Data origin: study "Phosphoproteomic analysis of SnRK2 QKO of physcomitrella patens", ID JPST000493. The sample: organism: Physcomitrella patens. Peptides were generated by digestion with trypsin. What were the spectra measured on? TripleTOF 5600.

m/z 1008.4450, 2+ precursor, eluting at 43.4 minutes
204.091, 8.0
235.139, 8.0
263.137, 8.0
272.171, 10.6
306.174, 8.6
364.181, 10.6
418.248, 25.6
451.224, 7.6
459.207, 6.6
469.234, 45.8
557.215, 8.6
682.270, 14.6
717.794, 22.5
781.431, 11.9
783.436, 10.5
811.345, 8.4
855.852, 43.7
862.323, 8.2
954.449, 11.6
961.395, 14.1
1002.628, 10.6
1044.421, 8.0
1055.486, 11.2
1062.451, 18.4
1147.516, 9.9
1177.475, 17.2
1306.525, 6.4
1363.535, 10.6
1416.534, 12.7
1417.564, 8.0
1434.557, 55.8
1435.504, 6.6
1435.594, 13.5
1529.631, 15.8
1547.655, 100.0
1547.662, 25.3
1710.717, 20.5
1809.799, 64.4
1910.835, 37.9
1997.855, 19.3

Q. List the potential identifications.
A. GTGPDSAEM(ox)VTDEGAIYVTS 98%

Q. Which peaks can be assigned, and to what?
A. 1547.655 -> b(16), 1809.799 -> b(18), 1434.557 -> b(15), 469.234 -> y(4), 1910.835 -> b(19), 1710.717 -> b(17), 1062.451 -> b(11), 1177.475 -> b(12), 1529.631 -> b(16)-H2O, 961.395 -> b(10), 1416.534 -> b(15)-H2O, 954.449 -> y(9), 1055.486 -> y(10), 1363.535 -> b(14), 862.323 -> b(9), 263.137 -> internal YV, 1044.421 -> b(11)-H2O, 451.224 -> y(4)-H2O, 1306.525 -> b(13)

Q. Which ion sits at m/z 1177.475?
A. Ion: b(12). m/z: 1177.475. Corresponds to the first 12 residues (GTGPDSAEMVTD), charge 1+.